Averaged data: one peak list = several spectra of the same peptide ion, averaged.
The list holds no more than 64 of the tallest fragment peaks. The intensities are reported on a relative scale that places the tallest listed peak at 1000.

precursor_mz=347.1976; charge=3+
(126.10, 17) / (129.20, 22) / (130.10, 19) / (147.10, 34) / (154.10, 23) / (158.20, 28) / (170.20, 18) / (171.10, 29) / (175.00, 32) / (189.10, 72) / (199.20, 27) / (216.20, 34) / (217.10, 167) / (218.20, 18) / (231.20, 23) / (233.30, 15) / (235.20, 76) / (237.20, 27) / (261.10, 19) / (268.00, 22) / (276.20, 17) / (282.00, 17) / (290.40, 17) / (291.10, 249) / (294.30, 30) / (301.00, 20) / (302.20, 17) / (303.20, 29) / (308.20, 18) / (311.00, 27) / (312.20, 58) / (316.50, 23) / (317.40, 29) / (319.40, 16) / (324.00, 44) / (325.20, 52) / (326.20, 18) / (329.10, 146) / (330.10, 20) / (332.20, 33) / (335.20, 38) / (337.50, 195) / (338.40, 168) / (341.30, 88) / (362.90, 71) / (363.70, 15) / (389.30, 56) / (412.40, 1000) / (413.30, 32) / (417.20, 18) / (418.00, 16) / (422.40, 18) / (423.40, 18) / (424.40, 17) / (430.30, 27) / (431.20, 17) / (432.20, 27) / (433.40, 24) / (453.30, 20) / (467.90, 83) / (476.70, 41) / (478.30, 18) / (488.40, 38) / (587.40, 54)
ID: SEVHVVIEK, probability 0.99
PTMs: none | Chemical formula: C46H78N12O15 | Cleavages seen: 5 of 8 | Species: Schizosaccharomyces pombe
Marked peaks: 412.40 = y7++ | 217.10 = b2 | 341.30 = prec-H2O+++ | 467.90 = y8-H2O++ | 189.10 = a2 | 389.30 = y3 | 587.40 = y5 | 488.40 = y4 | 147.10 = y1 | 294.30 = y5++ | 453.30 = b4

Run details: The sample was obtained from Schizosaccharomyces pombe. Fragmentation | CID. MS2 resolution: low (0.5 m/z tolerance).